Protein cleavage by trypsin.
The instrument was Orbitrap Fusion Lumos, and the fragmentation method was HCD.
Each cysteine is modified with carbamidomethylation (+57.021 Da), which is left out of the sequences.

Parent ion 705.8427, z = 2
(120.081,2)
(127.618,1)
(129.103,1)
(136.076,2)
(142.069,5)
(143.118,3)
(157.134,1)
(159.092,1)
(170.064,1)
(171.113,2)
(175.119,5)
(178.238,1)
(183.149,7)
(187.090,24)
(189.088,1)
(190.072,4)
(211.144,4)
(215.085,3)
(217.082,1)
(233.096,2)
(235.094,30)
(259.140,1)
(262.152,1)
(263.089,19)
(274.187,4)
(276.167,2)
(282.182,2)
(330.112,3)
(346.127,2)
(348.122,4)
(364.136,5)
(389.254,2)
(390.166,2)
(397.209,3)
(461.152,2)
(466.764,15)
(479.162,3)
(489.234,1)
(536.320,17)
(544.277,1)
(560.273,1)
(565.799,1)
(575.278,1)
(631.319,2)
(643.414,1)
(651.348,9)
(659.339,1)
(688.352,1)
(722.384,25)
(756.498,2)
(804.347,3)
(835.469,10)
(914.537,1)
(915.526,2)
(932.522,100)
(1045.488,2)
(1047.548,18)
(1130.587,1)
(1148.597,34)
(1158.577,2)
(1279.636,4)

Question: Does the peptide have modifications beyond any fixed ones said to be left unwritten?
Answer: No, nothing to report.

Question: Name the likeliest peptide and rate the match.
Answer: MMTDPIADFLTR
Match probability: 99%

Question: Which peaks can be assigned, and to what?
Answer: y1+ (175.119) | y2+ (276.167) | y3+ (389.254) | y4+ (536.320) | y5+ (651.348) | y6+ (722.384) | y7+ (835.469) | y8+ (932.522) | y8++ (466.764) | y9+ (1047.548) | y10+ (1148.597) | y11+ (1279.636) | b2+ (263.089) | b3+ (364.136) | b4+ (479.162) | y2-NH3+ (259.140) | y10-H2O+ (1130.587) | y10-H2O++ (565.799) | y11-H2O++ (631.319) | b3-H2O+ (346.127) | b4-H2O+ (461.152) | a2+ (235.094) | internal PI-CO (183.149) | internal TD-CO (189.088) | internal PI (211.144) | internal MT-H2O (215.085) | internal TD (217.082) | internal MT (233.096) | internal PIA (282.182) | internal MTD-H2O (330.112) | internal MTD (348.122) | internal DPIA (397.209) | internal PIADF (544.277) | immonium F (120.081)

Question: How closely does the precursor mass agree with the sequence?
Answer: That is an error of +1.8 ppm, since the calculated m/z is 705.8414.

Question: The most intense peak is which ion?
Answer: You are looking at y8+ at m/z 932.522, which corresponds to the last 8 residues (PIADFLTR), charge 1+.